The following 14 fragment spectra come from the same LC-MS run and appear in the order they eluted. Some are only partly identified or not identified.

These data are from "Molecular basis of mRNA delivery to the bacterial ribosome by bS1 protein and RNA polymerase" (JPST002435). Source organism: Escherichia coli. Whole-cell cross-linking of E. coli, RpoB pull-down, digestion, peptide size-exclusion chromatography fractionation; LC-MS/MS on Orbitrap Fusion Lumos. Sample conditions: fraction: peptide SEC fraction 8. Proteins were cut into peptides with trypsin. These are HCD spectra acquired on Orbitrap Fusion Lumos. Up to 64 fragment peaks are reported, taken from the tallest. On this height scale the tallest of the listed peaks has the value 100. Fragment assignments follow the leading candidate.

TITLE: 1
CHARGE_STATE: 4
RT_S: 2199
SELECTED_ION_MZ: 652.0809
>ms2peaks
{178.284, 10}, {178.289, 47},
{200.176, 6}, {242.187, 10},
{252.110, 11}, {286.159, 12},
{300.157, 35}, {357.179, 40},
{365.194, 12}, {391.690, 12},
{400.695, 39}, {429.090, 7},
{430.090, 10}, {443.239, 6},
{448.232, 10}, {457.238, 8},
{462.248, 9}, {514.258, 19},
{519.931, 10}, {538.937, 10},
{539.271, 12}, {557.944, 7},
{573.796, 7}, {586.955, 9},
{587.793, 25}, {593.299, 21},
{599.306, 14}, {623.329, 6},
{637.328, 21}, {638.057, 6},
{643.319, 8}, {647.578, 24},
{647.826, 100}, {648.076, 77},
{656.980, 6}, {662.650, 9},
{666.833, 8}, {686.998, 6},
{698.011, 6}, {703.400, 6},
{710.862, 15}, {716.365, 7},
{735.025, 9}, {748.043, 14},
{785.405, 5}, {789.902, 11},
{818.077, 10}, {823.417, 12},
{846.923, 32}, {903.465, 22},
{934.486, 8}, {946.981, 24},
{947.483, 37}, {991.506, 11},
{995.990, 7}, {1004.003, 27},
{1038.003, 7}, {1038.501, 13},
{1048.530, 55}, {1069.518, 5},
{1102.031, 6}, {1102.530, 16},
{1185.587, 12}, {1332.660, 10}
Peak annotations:
- 242.187: y2-H2O
- 252.110: b2
- 300.157: b5 2+
- 357.179: b6 2+
- 365.194: b3
- 391.690: b7-H2O 2+
- 400.695: b7 2+
- 448.232: b8-H2O 2+
- 457.238: b8 2+
- 462.248: b4
- 514.258: b9 2+
- 519.931: b13 3+
- 538.937: b14 3+
- 539.271: b14 3+ isotope
- 557.944: b15 3+
- 586.955: b16 3+
- 587.793: b10 2+
- 593.299: y12 2+
- 599.306: b5
- 637.328: b11 2+
- 647.578: precursor-H2O 4+
- 647.826: precursor-NH3 4+
- 648.076: precursor-NH3 4+ isotope
- 666.833: y13 2+
- 703.400: y6
- 710.862: b12 2+
- 716.365: y14 2+
- 735.025: b21 3+
- 785.405: y22 3+
- 789.902: y15 2+
- 823.417: y23 3+
- 846.923: y16 2+
- 903.465: y17 2+
- 934.486: y9
- 946.981: y18 2+
- 947.483: y18 2+ isotope
- 991.506: y10
- 1004.003: y19 2+
- 1038.003: b20 2+
- 1038.501: b20 2+ isotope
- 1048.530: y11
- 1102.031: b21 2+
- 1185.587: y12
- 1332.660: y13
Ranking:
1. HNLPHNSLNFVFHGGSGSTAQE[+14.0157]IK, probability 85%
2. something unlisted, probability 15%

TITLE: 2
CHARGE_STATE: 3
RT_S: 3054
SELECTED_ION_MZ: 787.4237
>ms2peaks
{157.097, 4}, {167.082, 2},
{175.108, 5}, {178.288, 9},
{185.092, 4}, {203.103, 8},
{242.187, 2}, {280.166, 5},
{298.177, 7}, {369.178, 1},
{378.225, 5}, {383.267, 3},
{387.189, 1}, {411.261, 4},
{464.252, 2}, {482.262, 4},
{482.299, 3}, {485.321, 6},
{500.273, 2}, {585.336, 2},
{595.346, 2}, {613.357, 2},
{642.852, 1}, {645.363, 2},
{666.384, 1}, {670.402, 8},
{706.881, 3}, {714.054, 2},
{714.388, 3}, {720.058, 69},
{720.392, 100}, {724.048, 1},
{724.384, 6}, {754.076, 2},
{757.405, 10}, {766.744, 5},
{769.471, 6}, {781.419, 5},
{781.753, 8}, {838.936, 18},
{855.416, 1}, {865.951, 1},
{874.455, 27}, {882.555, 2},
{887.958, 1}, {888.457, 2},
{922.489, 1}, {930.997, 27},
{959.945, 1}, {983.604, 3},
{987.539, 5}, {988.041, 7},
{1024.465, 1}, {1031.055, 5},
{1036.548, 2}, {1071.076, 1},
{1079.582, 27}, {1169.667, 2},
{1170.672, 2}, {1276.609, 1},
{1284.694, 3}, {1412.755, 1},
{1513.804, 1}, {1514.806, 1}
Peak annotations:
- 157.097: int VG
- 175.108: a2
- 185.092: b2-H2O
- 203.103: b2
- 280.166: int PSI-H2O
- 298.177: int PSI
- 369.178: b4-H2O
- 387.189: b4
- 411.261: int PSII
- 482.262: b5-H2O
- 482.299: int PSIIA
- 485.321: y4
- 500.273: b5
- 585.336: y11 2+
- 595.346: b6-H2O
- 613.357: b6
- 642.852: y12 2+
- 645.363: int PSIIAY
- 666.384: b7-H2O
- 670.402: y6
- 706.881: y13 2+
- 720.058: y20 3+
- 720.392: y20 3+ isotope
- 757.405: y14 2+
- 769.471: y7
- 781.419: precursor-H2O 3+
- 781.753: precursor-NH3 3+
- 838.936: y15 2+
- 874.455: y16 2+
- 882.555: y8
- 922.489: y17-NH3 2+
- 930.997: y17 2+
- 983.604: y9
- 987.539: y18 2+
- 988.041: y18 2+ isotope
- 1031.055: y19 2+
- 1071.076: y20-NH3 2+
- 1079.582: y20 2+
- 1169.667: y11
- 1170.672: y11 isotope
- 1284.694: y12
- 1412.755: y13
- 1513.804: y14
- 1514.806: y14 isotope
Ranking:
1. TTPSIIAYTQDGETLVGQPAK[+14.0157]R, probability 60%
2. TTPSIIAYTQDGETLVGQPAKR[+14.0157], probability 25%
3. something unlisted, probability 15%

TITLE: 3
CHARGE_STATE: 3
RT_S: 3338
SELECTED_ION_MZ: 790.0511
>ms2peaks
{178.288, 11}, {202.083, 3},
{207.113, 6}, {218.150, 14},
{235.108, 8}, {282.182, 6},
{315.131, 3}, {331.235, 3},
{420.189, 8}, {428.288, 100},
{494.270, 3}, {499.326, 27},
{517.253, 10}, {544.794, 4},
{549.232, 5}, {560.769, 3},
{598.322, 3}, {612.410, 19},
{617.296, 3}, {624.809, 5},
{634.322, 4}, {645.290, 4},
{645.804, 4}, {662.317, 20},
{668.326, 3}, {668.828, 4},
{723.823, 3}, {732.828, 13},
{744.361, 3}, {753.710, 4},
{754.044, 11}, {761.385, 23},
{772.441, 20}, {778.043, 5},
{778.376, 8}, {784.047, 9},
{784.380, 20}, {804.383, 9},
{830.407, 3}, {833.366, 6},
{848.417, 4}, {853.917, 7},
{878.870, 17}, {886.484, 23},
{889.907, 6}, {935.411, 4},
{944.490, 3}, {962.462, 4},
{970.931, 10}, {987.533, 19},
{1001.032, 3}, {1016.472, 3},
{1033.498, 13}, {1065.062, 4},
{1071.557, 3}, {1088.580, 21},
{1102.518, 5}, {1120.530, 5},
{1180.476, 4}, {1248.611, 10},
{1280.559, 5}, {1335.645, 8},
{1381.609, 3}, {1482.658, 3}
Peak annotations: nothing assigned
Ranking: no peptide assigned

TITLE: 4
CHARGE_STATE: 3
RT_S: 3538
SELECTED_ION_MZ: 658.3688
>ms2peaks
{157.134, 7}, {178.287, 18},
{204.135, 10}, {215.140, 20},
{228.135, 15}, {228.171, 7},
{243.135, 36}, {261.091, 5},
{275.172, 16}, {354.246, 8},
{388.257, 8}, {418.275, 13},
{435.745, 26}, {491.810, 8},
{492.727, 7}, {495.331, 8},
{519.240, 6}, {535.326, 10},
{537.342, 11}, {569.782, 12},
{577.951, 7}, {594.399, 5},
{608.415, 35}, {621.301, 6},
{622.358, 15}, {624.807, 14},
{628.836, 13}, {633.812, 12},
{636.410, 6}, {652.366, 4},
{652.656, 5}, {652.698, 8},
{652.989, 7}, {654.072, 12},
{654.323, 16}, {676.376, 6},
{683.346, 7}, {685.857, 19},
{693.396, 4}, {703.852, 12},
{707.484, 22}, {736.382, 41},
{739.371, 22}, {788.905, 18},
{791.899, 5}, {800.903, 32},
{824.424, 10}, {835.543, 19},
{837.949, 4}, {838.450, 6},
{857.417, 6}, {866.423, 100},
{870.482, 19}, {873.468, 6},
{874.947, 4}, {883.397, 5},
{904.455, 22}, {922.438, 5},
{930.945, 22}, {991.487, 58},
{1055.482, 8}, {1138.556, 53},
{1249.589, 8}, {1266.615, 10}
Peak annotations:
- 204.135: y2
- 228.135: int VQ
- 228.171: b2
- 275.172: y3
- 354.246: b7 2+
- 388.257: y4
- 418.275: b8 2+
- 491.810: b9 2+
- 495.331: b5
- 535.326: y5
- 537.342: int PVIVQ
- 569.782: y12 2+
- 608.415: b6
- 622.358: y6
- 624.807: y13-H2O 2+
- 633.812: y13 2+
- 652.366: precursor-H2O 3+
- 652.698: precursor-NH3 3+
- 676.376: b14 2+
- 683.346: y14 2+
- 693.396: y7
- 707.484: b7
- 835.543: b8
- 837.949: y17 2+
- 838.450: y17 2+ isotope
- 873.468: y18 2+
- 904.455: y10
- 991.487: y11
- 1138.556: y12
- 1249.589: y13-NH3
- 1266.615: y13
Ranking:
1. VKAPVIVQFSN[-17.0265]GGASFIAGK, probability 70%
2. something unlisted, probability 30%

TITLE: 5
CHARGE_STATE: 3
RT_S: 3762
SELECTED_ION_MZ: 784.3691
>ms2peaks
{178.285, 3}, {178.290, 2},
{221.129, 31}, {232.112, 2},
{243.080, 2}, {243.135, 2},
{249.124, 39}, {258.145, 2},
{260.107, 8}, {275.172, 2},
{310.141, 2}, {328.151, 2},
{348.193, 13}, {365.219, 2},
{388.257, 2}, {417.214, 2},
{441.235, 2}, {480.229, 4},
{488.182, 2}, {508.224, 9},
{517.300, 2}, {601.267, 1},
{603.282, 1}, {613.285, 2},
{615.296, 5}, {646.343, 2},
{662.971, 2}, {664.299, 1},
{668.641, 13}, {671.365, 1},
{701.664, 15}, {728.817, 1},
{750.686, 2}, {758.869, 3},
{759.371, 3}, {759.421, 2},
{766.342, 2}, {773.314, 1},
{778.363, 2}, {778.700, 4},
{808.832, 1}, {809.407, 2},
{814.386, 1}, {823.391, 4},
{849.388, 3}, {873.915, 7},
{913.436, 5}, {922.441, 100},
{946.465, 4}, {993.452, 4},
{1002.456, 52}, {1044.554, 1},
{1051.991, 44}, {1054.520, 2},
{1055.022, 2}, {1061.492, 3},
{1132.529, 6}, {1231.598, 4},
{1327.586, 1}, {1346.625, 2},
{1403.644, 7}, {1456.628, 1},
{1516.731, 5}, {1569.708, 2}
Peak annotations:
- 221.129: a2
- 232.112: int VC[+57.0215]-CO
- 243.135: int EL
- 249.124: b2
- 258.145: y2-NH3
- 260.107: int VC[+57.0215]
- 275.172: y2
- 310.141: int PTE-H2O
- 328.151: int PTE
- 348.193: b3
- 388.257: y3
- 441.235: int PTEL
- 480.229: a4
- 488.182: int C[+57.0215]PTE
- 508.224: b4
- 517.300: y4
- 613.285: int PTELGD
- 646.343: y5
- 668.641: y17 3+
- 701.664: y18 3+
- 750.686: y19 3+
- 758.869: y13 2+
- 759.371: y13 2+ isotope
- 778.363: precursor-H2O 3+
- 778.700: precursor-NH3 3+
- 809.407: y6
- 814.386: y14-H2O 2+
- 823.391: y14 2+
- 873.915: y15 2+
- 913.436: y16-H2O 2+
- 922.441: y16 2+
- 946.465: y7
- 993.452: y17-H2O 2+
- 1002.456: y17 2+
- 1051.991: y18 2+
- 1061.492: y8
- 1132.529: y9
- 1231.598: y10
- 1346.625: y11
- 1403.644: y12
- 1516.731: y13
Ranking:
1. TFVC[+57.0215]PTELGDVADHYEELQK, probability 99%

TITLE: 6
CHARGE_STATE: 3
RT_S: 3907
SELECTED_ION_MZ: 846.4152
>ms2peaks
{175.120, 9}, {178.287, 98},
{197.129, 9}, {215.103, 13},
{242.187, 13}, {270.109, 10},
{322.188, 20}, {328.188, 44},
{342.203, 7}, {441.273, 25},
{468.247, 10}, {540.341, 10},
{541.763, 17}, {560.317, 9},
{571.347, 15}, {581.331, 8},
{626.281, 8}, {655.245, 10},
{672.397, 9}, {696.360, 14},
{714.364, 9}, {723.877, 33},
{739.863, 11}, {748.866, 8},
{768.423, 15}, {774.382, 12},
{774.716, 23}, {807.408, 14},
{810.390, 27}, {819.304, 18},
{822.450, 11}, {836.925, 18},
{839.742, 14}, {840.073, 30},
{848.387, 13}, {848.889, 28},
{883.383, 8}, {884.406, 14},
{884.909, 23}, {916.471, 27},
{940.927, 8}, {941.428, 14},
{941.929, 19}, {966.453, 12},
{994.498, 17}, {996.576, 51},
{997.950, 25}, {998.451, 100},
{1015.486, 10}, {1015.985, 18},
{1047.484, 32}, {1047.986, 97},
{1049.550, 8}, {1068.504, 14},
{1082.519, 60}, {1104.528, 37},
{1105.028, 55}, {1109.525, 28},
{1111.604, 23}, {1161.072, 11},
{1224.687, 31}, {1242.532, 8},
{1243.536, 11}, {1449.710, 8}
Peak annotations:
- 175.120: y1
- 215.103: b2
- 322.188: y2
- 328.188: b3
- 441.273: b4
- 540.341: b5
- 768.423: b7
- 839.742: precursor-NH3 3+
- 840.073: precursor-NH3 3+ isotope
- 848.387: y16 2+
- 848.889: y16 2+ isotope
- 883.383: y7
- 940.927: y18 2+
- 941.428: y18 2+ isotope
- 941.929: y18 2+ 2nd isotope
- 997.950: y19 2+
- 998.451: y19 2+ isotope
- 1015.486: y20-CH4SO 2+
- 1015.985: y20-CH4SO 2+ isotope
- 1047.484: y20 2+
- 1047.986: y20 2+ isotope
- 1049.550: b12-H2O
- 1242.532: y10
- 1243.536: y10 isotope
Ranking:
1. VDILVNNAGGGGPKPFDM[+15.9949]PMADFR as its M+3 isotope, probability 60%
2. VDILVNNAGGGGPKPFDMPM[+15.9949]ADFR as its M+3 isotope, probability 30%

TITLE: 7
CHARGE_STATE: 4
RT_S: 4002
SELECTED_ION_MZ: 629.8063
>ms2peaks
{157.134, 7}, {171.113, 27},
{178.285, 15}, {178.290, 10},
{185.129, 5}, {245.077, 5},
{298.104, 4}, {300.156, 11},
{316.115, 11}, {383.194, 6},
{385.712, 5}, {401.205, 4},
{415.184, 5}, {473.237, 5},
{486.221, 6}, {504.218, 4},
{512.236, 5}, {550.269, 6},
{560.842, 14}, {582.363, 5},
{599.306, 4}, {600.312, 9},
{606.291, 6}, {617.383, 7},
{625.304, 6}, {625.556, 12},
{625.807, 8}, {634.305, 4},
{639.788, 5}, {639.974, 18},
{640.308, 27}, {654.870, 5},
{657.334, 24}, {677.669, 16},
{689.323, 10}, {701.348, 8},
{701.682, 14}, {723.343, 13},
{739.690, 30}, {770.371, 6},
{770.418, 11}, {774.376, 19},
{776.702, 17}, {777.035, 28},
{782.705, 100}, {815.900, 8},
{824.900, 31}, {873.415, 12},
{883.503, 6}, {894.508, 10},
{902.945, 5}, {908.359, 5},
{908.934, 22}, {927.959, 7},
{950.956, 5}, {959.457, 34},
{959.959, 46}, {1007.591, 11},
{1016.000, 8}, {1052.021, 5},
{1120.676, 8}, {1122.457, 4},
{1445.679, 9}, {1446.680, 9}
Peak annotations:
- 157.134: int AL-CO
- 171.113: b2
- 185.129: int AL
- 245.077: int ED
- 298.104: int EDA-H2O
- 300.156: b3
- 316.115: int EDA
- 401.205: int DALT
- 415.184: b4
- 486.221: b5
- 504.218: y8 2+
- 599.306: b6
- 606.291: y16 3+
- 625.304: precursor-H2O 4+
- 625.556: precursor-NH3 4+
- 625.807: precursor-NH3 4+ isotope
- 639.974: y17 3+
- 640.308: y17 3+ isotope
- 677.669: y18 3+
- 701.348: y19 3+
- 701.682: y19 3+ isotope
- 723.343: y12 2+
- 739.690: y20 3+
- 782.705: y21 3+
- 815.900: y14 2+
- 873.415: y15 2+
- 908.359: y7
- 908.934: y16 2+
- 959.457: y17 2+
- 959.959: y17 2+ isotope
- 1016.000: y18 2+
- 1122.457: y9
- 1445.679: y12
- 1446.680: y12 isotope
Ranking:
1. GIEDALTADGKPLLDVW[+31.9898]M[+15.9949]SHGDK, probability 80%
2. something unlisted, probability 20%

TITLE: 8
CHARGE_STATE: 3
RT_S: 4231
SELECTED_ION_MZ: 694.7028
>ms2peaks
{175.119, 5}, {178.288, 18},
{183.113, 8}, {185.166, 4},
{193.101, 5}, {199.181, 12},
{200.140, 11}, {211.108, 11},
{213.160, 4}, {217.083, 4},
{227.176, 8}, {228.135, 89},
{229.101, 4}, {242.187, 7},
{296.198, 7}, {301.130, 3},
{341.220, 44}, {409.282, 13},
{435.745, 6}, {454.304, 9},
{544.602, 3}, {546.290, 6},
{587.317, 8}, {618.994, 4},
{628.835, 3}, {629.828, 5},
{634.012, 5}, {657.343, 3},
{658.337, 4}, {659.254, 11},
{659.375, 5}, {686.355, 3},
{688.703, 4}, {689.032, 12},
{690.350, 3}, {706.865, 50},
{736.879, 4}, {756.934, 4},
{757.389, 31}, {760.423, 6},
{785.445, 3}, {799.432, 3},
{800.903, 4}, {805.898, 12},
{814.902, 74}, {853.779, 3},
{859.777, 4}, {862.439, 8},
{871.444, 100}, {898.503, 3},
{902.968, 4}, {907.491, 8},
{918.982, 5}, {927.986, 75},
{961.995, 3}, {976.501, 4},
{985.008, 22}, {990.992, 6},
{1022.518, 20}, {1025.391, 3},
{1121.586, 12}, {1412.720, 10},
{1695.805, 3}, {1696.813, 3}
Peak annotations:
- 175.119: y1
- 199.181: int II-CO
- 200.140: a2
- 211.108: b2-NH3
- 217.083: int DT
- 227.176: int II
- 228.135: b2
- 341.220: b3
- 454.304: b4
- 546.290: y4
- 618.994: y16 3+
- 629.828: y10 2+
- 658.337: y11 2+
- 659.375: y5
- 688.703: precursor-H2O 3+
- 689.032: precursor-NH3 3+
- 706.865: y12 2+
- 757.389: y13 2+
- 760.423: y6
- 805.898: y14-H2O 2+
- 814.902: y14 2+
- 862.439: y15-H2O 2+
- 871.444: y15 2+
- 907.491: y7
- 918.982: y16-H2O 2+
- 927.986: y16 2+
- 976.501: y17-NH3 2+
- 985.008: y17 2+
- 1022.518: y8
- 1121.586: y9
- 1412.720: y12
Ranking:
1. INIIDTPGHVDFTIEVE[+14.0157]R, probability 45%
2. INIIDTPGHVDFTIE[+14.0157]VER, probability 45%

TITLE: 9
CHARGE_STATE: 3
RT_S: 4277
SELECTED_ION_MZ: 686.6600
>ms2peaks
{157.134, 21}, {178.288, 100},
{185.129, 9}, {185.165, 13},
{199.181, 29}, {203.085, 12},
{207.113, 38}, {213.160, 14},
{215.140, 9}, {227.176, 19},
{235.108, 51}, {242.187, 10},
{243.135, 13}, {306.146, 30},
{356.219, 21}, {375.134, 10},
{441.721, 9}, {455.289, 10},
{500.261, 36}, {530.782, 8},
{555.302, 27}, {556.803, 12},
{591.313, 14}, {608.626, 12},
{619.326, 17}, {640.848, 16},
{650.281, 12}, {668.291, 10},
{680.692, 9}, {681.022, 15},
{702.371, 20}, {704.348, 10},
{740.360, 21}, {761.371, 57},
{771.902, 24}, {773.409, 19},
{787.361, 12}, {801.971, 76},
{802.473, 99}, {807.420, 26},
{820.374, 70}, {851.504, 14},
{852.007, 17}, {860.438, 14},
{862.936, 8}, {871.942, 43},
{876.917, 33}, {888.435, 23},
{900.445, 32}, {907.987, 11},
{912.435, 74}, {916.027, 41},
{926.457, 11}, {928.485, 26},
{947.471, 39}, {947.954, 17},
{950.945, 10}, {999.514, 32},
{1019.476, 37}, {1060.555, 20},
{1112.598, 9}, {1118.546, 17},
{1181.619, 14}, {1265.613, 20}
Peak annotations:
- 207.113: a2
- 235.108: b2
- 306.146: b3
- 375.134: int C[+57.0215]DV
- 555.302: y5
- 608.626: y16 3+
- 702.371: y6
- 740.360: y13 2+
- 773.409: y7
- 820.374: y14 2+
- 876.917: y15 2+
- 888.435: y8
- 912.435: y16 2+
- 947.954: y17 2+
- 1019.476: y9
- 1118.546: y10
- 1265.613: y11
Ranking:
1. YAALC[+57.0215]DVFVMDAFGTAHR[+14.0157], probability 80%
2. something unlisted, probability 20%

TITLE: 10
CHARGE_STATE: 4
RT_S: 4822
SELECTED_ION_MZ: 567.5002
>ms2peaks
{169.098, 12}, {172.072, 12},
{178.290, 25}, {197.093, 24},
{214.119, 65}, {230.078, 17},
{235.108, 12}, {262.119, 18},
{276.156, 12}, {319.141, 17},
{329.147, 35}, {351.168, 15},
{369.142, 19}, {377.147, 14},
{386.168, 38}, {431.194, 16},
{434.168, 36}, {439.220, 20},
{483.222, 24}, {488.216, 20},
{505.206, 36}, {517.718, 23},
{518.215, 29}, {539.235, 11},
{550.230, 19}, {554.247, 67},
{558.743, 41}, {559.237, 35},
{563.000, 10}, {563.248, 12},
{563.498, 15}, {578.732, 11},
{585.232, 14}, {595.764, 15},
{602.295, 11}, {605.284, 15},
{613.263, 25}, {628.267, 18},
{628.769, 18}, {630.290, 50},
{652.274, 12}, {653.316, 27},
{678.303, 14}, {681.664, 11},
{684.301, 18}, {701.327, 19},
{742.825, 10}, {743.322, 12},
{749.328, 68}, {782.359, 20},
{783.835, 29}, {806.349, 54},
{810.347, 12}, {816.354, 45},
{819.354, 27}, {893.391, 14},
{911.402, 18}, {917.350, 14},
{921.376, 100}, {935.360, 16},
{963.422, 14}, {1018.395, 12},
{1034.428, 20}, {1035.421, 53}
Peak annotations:
- 172.072: int NG
- 197.093: b2-NH3
- 214.119: b2
- 230.078: int ND
- 262.119: int FN
- 276.156: y2
- 319.141: int FNG
- 329.147: b3
- 369.142: b4-NH3
- 377.147: int DFN
- 386.168: b4
- 431.194: int PFAD
- 434.168: int DFNG
- 439.220: y3
- 483.222: b5
- 517.718: y8 2+
- 554.247: y4
- 558.743: y9-NH3 2+
- 563.000: precursor-H2O 4+
- 563.248: precursor-NH3 4+
- 563.498: precursor-NH3 4+ isotope
- 595.764: y10 2+
- 602.295: a6
- 613.263: b6-NH3
- 630.290: b6
- 653.316: y5
- 684.301: b7-NH3
- 701.327: b7
- 782.359: y6
- 783.835: y13 2+
- 810.347: y14-H2O 2+
- 816.354: b8
- 819.354: y14 2+
- 917.350: y7-H2O
- 935.360: y7
- 963.422: b9
- 1034.428: y8
Ranking:
1. VNDGPFADFNGVVEEVDYEK plus an aluminium ion in place of three protons (+23.958 Da), site not determined, probability 90%

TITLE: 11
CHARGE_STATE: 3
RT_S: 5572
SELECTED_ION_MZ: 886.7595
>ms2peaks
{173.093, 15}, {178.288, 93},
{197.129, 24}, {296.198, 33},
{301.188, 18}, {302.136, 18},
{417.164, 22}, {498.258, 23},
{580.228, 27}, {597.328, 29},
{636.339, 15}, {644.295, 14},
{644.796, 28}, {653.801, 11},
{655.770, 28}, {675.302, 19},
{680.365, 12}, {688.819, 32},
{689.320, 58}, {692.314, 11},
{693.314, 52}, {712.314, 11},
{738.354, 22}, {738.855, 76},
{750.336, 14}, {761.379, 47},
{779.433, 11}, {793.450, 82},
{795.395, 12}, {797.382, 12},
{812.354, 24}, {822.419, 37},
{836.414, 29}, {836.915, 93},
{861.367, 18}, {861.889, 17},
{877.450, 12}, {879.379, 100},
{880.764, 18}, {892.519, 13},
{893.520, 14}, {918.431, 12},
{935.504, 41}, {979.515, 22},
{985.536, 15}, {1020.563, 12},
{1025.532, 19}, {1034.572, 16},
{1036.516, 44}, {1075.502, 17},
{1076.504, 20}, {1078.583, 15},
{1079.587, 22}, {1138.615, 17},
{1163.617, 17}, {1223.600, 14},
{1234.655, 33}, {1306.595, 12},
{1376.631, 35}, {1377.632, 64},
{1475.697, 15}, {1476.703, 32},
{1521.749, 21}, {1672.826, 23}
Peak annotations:
- 302.136: b7-H2O 2+
- 636.339: y5
- 655.770: b14 2+
- 692.314: b8
- 693.314: b8 isotope
- 712.314: b15 2+
- 812.354: b17 2+
- 822.419: y6
- 861.889: b18 2+
- 918.431: b19 2+
- 935.504: y7
- 1034.572: y8
- 1163.617: y9
- 1234.655: y10
Ranking:
1. ANSGHPGAPMGM[+15.9949]ADIAEVLWNDFLK as its M+1 isotope, probability 50%
2. ANSGHPGAPM[+15.9949]GMADIAEVLWNDFLK as its M+1 isotope, probability 35%

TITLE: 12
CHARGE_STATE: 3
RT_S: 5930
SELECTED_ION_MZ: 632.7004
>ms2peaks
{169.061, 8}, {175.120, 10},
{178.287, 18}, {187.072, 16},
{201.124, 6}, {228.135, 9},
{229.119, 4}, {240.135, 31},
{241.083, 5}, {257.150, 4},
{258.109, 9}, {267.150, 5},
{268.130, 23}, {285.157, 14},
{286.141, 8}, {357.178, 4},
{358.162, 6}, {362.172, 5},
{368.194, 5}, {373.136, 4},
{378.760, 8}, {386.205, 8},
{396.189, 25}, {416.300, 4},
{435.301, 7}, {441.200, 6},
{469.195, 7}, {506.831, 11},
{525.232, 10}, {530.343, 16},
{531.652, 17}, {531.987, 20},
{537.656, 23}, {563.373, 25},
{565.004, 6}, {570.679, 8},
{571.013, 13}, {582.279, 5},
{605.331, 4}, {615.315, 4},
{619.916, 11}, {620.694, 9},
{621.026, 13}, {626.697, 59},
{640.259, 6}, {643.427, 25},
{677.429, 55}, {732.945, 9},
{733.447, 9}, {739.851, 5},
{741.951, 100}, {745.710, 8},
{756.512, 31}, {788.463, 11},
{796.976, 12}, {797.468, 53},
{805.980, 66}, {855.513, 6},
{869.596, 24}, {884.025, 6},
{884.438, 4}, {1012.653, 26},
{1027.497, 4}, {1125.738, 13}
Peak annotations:
- 169.061: b2-H2O
- 187.072: b2
- 201.124: int DI-CO
- 228.135: int VQ
- 229.119: int DI
- 258.109: int QE
- 268.130: b3-H2O
- 285.157: int GVQ
- 286.141: b3
- 357.178: int VQE
- 358.162: int EDI
- 373.136: int QED
- 396.189: b4-H2O
- 506.831: y9 2+
- 525.232: b5-H2O
- 537.656: y14 3+
- 563.373: y10 2+
- 570.679: y15 3+
- 571.013: y15 3+ isotope
- 619.916: y11 2+
- 626.697: precursor-H2O 3+
- 640.259: b6-H2O
- 677.429: y12 2+
- 732.945: y13-H2O 2+
- 733.447: y13-NH3 2+
- 741.951: y13 2+
- 796.976: y14-H2O 2+
- 797.468: y14-NH3 2+
- 805.980: y14 2+
- 855.513: y15 2+
- 884.025: y16 2+
- 884.438: b8
- 1012.653: y9
- 1125.738: y10
Ranking:
1. EGVQEDILEILLNLKGL, probability 90%

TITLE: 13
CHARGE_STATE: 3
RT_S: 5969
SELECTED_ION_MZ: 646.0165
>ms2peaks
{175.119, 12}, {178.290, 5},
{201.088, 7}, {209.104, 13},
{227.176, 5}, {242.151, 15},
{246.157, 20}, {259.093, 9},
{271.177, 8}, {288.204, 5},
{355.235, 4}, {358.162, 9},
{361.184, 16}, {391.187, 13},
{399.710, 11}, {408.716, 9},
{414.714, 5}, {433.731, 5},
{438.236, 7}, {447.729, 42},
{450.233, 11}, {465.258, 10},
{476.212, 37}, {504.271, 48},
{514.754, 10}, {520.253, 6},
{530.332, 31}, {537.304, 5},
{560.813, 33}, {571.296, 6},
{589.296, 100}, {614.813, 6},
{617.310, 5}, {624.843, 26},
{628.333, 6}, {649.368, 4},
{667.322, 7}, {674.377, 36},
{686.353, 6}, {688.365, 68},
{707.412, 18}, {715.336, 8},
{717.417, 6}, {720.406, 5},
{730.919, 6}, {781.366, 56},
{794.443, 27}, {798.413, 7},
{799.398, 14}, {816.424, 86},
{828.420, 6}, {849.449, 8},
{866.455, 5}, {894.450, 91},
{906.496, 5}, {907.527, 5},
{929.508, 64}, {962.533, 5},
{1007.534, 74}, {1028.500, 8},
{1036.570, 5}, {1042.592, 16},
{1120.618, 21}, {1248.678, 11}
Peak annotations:
- 175.119: y1
- 209.104: b2
- 227.176: int IL
- 242.151: int LQ
- 355.235: int LLQ
- 358.162: int LDD[+14.0157]
- 361.184: y3
- 391.187: b7 2+
- 399.710: y7-H2O 2+
- 408.716: y7 2+
- 447.729: b8 2+
- 465.258: y8 2+
- 476.212: y4
- 504.271: b9 2+
- 520.253: b5
- 560.813: b10 2+
- 589.296: y5
- 624.843: b11 2+
- 667.322: b6
- 674.377: b12 2+
- 686.353: int PDVFNI
- 688.365: y6
- 730.919: b13 2+
- 781.366: b7
- 798.413: y7-H2O
- 799.398: y7-NH3
- 816.424: y7
- 866.455: a8
- 894.450: b8
- 929.508: y8
- 1007.534: b9
- 1042.592: y9
- 1120.618: b10
- 1248.678: b11
Ranking:
1. AHPDVFNILLQVLDD[+14.0157]GR, probability 65%
2. AHPDVFNILLQVLDDGR[+14.0157], probability 15%
3. something unlisted, probability 20%

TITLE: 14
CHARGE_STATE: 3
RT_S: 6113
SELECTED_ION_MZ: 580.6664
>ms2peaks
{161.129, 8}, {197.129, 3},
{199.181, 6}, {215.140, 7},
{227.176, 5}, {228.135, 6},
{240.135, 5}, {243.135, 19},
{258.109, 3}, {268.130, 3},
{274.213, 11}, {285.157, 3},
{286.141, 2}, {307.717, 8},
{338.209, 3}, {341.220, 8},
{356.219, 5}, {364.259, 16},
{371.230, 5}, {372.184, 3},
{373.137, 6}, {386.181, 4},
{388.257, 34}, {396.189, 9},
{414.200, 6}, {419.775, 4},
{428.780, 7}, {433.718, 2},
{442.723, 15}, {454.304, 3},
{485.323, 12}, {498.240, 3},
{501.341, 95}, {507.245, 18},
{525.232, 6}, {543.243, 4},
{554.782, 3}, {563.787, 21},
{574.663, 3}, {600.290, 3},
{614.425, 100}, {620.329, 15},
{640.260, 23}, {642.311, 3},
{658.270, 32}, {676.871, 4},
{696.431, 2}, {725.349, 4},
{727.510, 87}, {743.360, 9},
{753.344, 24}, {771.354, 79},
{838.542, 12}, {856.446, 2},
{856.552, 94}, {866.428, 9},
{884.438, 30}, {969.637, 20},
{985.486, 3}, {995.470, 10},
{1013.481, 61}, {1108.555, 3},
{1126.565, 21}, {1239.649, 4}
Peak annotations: nothing assigned
Ranking: unidentified